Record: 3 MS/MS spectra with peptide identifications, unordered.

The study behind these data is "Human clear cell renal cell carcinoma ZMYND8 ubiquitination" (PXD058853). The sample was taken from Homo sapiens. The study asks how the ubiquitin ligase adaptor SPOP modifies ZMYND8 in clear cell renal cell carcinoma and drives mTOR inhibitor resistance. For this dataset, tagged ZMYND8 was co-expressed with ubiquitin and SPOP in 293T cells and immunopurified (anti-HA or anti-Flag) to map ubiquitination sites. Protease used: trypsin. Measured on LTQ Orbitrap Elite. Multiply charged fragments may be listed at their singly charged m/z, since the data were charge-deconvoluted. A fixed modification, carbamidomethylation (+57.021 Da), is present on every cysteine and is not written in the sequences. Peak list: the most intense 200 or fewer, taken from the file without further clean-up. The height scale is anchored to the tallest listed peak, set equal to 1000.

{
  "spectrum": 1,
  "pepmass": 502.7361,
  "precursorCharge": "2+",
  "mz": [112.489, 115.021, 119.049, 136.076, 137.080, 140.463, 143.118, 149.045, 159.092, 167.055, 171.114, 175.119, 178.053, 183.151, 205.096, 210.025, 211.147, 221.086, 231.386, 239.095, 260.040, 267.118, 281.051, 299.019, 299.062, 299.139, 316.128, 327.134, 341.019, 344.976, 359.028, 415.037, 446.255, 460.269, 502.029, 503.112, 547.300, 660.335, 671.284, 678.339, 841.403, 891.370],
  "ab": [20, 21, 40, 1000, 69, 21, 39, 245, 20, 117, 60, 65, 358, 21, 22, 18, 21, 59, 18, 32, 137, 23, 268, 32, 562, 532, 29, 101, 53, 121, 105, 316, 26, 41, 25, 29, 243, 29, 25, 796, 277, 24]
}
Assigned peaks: 175.119 [y1 +R], 460.269 [y3 +WV], 547.300 [y4 +S], 678.339 [y5 +M], 841.403 [y6 +Y], 327.134 [b2 +YY], 660.335 [y5-H2O], 299.139 [a2], 136.076 [imm. Y], 159.092 [imm. W], 137.080 [imm. Y isotope]
Sequence: YYMSWVR 99%

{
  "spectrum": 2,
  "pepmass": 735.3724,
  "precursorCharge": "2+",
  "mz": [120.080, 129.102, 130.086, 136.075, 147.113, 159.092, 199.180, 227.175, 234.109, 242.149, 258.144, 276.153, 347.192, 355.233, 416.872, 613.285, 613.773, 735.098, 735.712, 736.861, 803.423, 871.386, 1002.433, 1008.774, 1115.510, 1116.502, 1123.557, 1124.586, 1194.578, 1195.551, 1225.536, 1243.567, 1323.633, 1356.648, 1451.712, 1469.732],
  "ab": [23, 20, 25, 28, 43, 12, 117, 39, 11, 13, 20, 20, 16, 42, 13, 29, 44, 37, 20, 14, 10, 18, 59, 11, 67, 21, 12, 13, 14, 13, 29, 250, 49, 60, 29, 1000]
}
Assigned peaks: 147.113 [y1 +K], 276.153 [y2 +E], 347.192 [y3 +A], 871.386 [y7], 1002.433 [y8 +M], 1115.510 [y9 +L], 1243.567 [y10 +Q], 1356.648 [y11 +I], 227.175 [b2 +LI], 355.233 [b3 +Q], 1123.557 [b9], 1194.578 [b10 +A], 1323.633 [b11 +E], 129.102 [y1-H2O], 130.086 [y1-NH3], 258.144 [y2-H2O], 613.285 [y10-H2O^2], 613.773 [y10-NH3^2], 199.180 [a2], 1469.732 [precursor], 242.149 [IQ internal]
Sequence: LIQLMEEIMAEK with a sodium ion in place of a proton (+21.982 Da) (unlocalised) 90%

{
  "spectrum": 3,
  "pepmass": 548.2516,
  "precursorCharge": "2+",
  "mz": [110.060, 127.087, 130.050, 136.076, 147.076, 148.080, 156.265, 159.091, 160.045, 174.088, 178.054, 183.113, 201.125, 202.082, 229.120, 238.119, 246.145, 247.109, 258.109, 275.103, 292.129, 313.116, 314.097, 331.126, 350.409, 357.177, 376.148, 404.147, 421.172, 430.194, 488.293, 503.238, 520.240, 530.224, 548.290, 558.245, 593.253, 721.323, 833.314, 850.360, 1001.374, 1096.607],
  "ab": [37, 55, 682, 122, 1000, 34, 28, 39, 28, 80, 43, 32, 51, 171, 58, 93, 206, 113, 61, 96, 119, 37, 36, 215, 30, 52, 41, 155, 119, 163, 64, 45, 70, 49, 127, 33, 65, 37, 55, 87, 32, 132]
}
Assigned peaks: 147.076 [y1 +Q], 246.145 [y2 +V], 503.238 [y4 +QE], 202.082 [b2 +NS], 331.126 [b3 +E], 430.194 [b4 +V], 593.253 [b5 +Y], 721.323 [b6 +Q], 850.360 [b7 +E], 130.050 [y1-NH3], 229.120 [y2-NH3], 357.177 [y3-H2O], 313.116 [b3-H2O], 314.097 [b3-NH3], 174.088 [a2], 258.109 [QE internal], 292.129 [YQ internal], 421.172 [YQE internal], 520.240 [EVYQ internal], 136.076 [imm. Y], 148.080 [y1 isotope]
Sequence: NSEVYQEVQ 99%